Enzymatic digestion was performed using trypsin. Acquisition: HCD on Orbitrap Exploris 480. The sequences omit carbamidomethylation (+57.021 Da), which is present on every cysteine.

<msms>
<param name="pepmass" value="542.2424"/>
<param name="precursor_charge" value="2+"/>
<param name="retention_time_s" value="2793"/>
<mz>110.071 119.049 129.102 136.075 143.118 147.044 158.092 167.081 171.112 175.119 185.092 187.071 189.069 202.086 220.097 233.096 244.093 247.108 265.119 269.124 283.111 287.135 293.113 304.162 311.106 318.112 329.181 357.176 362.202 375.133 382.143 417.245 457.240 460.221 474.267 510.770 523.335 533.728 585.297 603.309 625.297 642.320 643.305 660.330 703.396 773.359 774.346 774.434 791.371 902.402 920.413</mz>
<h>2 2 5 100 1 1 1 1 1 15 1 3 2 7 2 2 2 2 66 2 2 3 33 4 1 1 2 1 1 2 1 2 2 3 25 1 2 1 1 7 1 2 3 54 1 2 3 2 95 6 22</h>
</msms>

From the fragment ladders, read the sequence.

Precursor at m/z 542.2424 and 2+, hence neutral mass 1082.470 Da.

y series | from C-terminus | start H2O + H+ (19.018):
y1 175.119: +156.101 = R
y2 304.162: +129.043 = E
y3 417.245: +113.083 = L/I
y4 474.267: +57.022 = G
y5 603.309: +129.042 = E
y6 660.330: +57.021 = G
y7 791.371: +131.041 = M
y8 920.413: +129.042 = E
Difference between MH+ and the last y ion: 163.06 = Y

matched_peptide = YEMGEGIER; calculated_mass = 1082.470 Da. These steps cannot tell L from I.

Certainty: 99%
Explained peaks: imm. Y (136.075); internal GI-28 (143.118); y1-17 (158.092); internal GI (171.112); y1 (175.119); internal GE (187.071); internal MG (189.069); internal GEG (244.093); a2 (265.119); y2-17 (287.135); b2 (293.113); y2 (304.162); internal EMG (318.112); internal GEGI (357.176); internal MGEG (375.133); y3 (417.245); y4-17 (457.240); y4 (474.267); parent-17^2+ (533.728); y5-18 (585.297); y5 (603.309); y6-18 (642.320); y6-17 (643.305); y6 (660.330); y7-18 (773.359); y7-17 (774.346); y7 (791.371); y8-18 (902.402); y8 (920.413)
Further peaks fit a co-eluting peptide: M[+15.9949]YAVIETGGK, charge 2, m/z 542.77; its peaks: b2 (311.106); y4 (362.202); b3 (382.143); y7 (703.396); y8 (774.434)